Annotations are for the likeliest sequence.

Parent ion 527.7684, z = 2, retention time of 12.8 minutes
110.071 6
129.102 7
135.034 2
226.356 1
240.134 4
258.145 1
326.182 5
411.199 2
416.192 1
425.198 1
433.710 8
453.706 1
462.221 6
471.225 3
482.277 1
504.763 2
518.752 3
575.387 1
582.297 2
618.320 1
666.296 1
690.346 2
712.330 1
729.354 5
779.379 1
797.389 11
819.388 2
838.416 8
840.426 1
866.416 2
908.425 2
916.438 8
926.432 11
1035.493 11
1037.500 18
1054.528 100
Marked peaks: y3 326.18; y5 582.30; y7 797.39; y8 926.43; b2 258.15; b6 729.35; b7 866.42; b7++ 433.71; b8++ 462.22; y7-H2O 779.38; y8-H2O 908.43; b2-H2O 240.13; b6-NH3 712.33; b7-NH3++ 425.20; b8-NH3++ 453.71; a7 838.42; parent 1054.53; imm(H) 110.07
Ranked matches:
1. KESQQQHGL | confident, 99%
PTMs: none | Formula: C43H71N15O16 | Theoretical neutral mass: 1053.5203 Da | Share of listed intensity explained: 73% | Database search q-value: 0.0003 | From protein: Signal recognition particle subunit SRP68 (SRP68, Q9UHB9) | Taxon: Homo sapiens | Observed mass: 1053.522 Da | Residues whose order the peaks leave open: S3-Q4

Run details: Sample origin: Homo sapiens. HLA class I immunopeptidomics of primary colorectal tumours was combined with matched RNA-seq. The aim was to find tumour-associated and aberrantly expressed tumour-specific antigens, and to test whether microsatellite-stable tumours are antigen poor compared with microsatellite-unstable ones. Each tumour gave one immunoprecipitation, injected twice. Measurement was carried out with no protease digestion. The mass spectrometer was Orbitrap Ascend.